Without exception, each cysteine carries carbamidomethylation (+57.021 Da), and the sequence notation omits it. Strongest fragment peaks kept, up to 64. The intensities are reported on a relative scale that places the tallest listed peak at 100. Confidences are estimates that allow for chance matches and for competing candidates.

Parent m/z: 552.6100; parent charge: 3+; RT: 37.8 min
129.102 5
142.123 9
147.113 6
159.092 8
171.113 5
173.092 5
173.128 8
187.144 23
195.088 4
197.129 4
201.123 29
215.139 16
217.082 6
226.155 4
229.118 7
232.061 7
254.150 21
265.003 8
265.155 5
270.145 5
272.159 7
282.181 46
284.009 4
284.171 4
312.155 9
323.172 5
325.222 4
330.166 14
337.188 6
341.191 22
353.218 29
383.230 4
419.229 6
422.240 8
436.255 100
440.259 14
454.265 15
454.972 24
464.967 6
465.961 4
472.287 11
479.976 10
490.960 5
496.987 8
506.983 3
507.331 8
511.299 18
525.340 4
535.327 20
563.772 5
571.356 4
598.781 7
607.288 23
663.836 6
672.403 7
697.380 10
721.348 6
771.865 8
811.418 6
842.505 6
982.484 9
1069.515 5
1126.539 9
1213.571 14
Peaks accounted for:
m/z 147.11: y1+ +K
m/z 284.17: y2+ +H
m/z 341.19: y3+ +G
m/z 440.26: y4+ +V
m/z 511.30: y5+ +A
m/z 697.38: y6+ +W
m/z 811.42: y7+ +N
m/z 982.48: y9+ +GN
m/z 1069.52: y10+ +S
m/z 1126.54: y11+ +G
m/z 563.77: y11++
m/z 1213.57: y12+ +S
m/z 607.29: y12++
m/z 663.84: y13++ +I
m/z 721.35: y14++ +D
m/z 771.87: y15++ +T
m/z 215.14: b2+ +IT
m/z 330.17: b3+ +D
m/z 129.10: y1-H2O+
m/z 598.78: y12-NH3++
m/z 197.13: b2-H2O+
m/z 312.16: b3-H2O+
m/z 187.14: a2+
m/z 159.09: Imm-W
Plausible peptides:
  ITDISGSGNNWAVGHK (99%)
PTMs: none; Elemental formula: C71H110N22O24; Calculated mass: 1654.8063 Da; Share of listed intensity explained: 34%; Protein: Tubulin epsilon chain (TUBE1, Q9UJT0); Organism: Homo sapiens; Precursor neutral mass: 1654.808 Da; Order not fixed by the main ion series: G8-N9

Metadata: In terms of species, the sample is from Homo sapiens. Fragmentation was carried out by HCD.